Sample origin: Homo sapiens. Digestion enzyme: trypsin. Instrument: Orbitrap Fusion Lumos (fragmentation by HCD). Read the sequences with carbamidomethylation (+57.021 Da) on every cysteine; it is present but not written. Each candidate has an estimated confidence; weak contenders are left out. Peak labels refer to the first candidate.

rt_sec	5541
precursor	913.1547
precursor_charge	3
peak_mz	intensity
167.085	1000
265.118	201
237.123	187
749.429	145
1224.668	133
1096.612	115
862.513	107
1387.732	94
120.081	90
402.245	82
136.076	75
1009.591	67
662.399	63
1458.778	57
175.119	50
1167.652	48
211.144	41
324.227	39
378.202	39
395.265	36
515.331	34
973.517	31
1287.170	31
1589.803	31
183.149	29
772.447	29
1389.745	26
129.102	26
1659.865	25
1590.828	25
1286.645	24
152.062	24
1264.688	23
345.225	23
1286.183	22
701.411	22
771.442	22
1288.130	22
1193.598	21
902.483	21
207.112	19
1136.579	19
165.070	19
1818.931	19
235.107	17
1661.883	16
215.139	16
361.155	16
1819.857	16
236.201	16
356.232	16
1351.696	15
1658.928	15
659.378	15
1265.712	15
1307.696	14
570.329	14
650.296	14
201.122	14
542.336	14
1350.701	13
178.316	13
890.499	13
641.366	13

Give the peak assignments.
F immonium = 120.081, Y immonium = 136.076, y1+ = 175.119, int IP-CO = 183.149, int LS = 201.122, int AY-CO = 207.112, int IP = 211.144, int AY = 235.107, a2+ = 237.123, b2+ = 265.118, int IPI = 324.227, y3+ = 345.225, int TQM = 361.155, b3+ = 378.202, int PILA = 395.265, y4+ = 402.245, y5+ = 515.331, int PILAF = 542.336, b5-H2O+ = 570.329, y6+ = 662.399, b6+ = 701.411, y7+ = 749.429, b7+ = 772.447, y8+ = 862.513, y9+ = 1009.591, y10+ = 1096.612, y11+ = 1167.652, y12+ = 1224.668, b12+ = 1350.701, b12+ iso1 = 1351.696, y13+ = 1387.732, y14+ = 1458.778, y15+ = 1589.803, y17+ = 1818.931

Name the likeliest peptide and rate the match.
TYIPILAFTQMAYGASFLSFLGGIR (99%)